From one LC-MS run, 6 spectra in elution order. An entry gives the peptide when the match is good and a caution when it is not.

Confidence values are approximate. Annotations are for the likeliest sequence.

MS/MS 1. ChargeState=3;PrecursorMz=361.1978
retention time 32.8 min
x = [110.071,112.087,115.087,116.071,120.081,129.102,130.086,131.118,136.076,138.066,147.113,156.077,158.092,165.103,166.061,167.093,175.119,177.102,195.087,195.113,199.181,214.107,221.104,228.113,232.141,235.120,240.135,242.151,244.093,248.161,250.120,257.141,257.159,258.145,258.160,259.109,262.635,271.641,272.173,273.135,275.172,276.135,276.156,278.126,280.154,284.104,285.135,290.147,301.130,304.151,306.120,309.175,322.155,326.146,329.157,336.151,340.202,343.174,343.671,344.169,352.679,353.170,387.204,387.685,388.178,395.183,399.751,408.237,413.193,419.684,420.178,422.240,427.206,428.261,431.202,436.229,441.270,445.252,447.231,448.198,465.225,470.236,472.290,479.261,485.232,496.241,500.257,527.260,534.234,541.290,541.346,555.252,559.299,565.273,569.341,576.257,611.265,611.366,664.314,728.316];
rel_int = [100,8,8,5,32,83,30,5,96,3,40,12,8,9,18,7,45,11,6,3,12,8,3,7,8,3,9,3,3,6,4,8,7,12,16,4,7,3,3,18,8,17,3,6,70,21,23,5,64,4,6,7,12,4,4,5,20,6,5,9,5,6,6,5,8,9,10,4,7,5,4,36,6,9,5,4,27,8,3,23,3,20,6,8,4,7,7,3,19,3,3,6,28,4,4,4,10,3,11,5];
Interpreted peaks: -
Ranking: none found

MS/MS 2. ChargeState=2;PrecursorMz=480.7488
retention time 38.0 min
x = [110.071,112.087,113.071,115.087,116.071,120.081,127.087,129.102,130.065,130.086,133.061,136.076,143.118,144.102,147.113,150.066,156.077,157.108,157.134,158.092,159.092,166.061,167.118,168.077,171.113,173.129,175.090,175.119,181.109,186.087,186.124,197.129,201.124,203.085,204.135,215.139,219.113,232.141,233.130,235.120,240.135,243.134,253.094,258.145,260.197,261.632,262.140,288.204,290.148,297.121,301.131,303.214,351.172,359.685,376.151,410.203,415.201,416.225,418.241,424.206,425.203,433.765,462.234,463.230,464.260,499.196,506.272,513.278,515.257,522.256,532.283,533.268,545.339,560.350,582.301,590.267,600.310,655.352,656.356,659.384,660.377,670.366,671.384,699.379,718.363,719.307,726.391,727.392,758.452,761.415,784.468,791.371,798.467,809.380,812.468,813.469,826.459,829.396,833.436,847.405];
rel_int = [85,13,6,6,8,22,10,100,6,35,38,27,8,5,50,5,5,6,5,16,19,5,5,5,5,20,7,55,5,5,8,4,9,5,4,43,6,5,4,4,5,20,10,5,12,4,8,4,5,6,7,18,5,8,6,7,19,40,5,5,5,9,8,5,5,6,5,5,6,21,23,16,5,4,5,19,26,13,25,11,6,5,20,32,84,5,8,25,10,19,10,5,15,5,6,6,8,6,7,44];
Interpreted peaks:
129.102 y1-H2O
718.363 y5
147.113 y1
847.405 y6
215.139 a2
130.086 y1-NH3
532.283 y4
243.134 b2
415.201 y6-H2O++
159.092 W immonium
303.214 y2
112.087 R-NH3 immonium
359.685 y5++
829.396 y6-H2O
515.257 y4-NH3
424.206 y6++
418.241 y3
351.172 y5-NH3++
Ranking:
1. IEWNDRK, 95%
Mods: none | Stretches of unproven order: none

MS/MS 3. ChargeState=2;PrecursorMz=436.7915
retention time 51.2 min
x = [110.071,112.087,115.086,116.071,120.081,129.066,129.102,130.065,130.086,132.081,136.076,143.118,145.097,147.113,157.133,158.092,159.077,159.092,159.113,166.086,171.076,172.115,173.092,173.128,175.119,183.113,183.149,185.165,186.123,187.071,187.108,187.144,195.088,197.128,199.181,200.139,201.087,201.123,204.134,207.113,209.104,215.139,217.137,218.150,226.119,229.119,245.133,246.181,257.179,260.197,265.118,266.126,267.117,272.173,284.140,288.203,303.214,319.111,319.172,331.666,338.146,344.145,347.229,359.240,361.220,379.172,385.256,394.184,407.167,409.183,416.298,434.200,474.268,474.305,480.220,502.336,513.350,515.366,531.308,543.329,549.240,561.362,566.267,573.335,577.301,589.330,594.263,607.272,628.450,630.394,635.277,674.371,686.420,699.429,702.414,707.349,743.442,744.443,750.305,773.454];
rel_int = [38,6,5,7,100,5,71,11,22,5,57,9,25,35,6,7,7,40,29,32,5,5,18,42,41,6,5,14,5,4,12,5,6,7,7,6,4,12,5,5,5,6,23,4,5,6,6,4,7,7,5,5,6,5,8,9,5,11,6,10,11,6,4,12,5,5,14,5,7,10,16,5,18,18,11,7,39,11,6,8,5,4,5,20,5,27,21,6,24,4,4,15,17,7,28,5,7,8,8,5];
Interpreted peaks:
175.119 y1
628.450 y5
217.137 a2
416.298 y3
515.366 y4
158.092 y1-NH3
245.133 b2
112.087 R-NH3 immonium
303.214 y2
Ranking:
1. MIIVLKR, 75%

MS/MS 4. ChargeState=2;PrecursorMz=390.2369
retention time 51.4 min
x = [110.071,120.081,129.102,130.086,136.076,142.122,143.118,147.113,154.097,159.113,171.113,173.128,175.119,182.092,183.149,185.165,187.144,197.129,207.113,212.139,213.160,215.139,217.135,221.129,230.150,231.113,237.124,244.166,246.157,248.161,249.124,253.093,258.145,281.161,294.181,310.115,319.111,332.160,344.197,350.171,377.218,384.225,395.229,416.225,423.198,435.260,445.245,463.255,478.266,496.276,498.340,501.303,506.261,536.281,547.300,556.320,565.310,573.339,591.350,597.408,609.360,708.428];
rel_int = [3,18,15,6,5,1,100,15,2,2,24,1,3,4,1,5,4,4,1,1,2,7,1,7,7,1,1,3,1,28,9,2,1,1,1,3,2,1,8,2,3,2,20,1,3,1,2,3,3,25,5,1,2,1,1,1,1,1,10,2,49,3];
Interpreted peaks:
143.118 a2
609.360 y5
248.161 y2
496.276 y4
171.113 b2
395.229 y3
120.081 F immonium
147.113 y1
129.102 y1-H2O
591.350 y5-H2O
249.124 int(TF)
215.139 int(LT)
221.129 int(TF-CO)
230.150 y2-H2O
130.086 y1-NH3
185.165 int(VL-CO)
187.144 int(LT-CO)
197.129 int(LT-H2O)
708.428 y6
478.266 y4-H2O
463.255 int(LTFT)
377.218 y3-H2O
350.171 int(TFT)
213.160 int(VL)
231.113 int(TF-H2O)
332.160 int(TFT-H2O)
Ranking:
1. AVLTFTK, 98%
Mods: none | Stretches of unproven order: none

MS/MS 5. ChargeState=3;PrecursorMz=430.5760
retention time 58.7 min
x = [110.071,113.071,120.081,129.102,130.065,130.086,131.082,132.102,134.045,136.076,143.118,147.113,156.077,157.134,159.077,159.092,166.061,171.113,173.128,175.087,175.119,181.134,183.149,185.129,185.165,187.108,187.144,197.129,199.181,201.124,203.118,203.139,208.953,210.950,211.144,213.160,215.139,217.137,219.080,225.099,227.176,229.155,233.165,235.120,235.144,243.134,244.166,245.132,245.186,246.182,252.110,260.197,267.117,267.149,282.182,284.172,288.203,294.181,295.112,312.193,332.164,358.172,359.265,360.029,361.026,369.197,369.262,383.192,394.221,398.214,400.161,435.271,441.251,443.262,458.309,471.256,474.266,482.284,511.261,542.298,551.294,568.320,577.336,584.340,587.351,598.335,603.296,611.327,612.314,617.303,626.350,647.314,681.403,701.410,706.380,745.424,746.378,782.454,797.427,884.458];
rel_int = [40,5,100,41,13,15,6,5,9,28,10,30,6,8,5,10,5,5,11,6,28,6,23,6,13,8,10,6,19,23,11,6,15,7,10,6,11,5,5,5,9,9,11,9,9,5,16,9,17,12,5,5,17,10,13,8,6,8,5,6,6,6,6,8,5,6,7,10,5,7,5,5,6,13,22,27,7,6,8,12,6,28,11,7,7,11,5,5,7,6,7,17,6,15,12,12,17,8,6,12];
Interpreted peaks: -
Ranking: no confident match

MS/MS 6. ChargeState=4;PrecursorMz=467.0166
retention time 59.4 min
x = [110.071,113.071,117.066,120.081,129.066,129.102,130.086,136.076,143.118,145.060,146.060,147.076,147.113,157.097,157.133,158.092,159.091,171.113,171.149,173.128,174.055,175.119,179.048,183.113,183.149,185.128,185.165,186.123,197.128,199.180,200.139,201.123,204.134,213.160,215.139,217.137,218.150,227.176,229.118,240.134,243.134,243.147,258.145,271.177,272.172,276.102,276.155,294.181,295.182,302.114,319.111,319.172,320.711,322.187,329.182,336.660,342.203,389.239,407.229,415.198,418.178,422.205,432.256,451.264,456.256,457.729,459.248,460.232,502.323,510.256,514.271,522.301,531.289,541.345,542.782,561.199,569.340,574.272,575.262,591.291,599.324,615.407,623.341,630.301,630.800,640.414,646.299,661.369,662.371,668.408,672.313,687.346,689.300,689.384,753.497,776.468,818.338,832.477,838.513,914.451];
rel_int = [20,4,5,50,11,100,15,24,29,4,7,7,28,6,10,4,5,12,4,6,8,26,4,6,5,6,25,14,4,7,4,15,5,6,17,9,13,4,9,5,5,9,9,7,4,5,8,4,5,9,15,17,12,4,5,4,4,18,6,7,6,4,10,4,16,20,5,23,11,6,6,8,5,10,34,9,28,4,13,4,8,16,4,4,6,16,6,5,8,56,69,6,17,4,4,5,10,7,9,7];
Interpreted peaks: -
Ranking: unidentified

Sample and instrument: Protease: trypsin. The measurements used Orbitrap Exploris 480 as the mass spectrometer and HCD for fragmentation.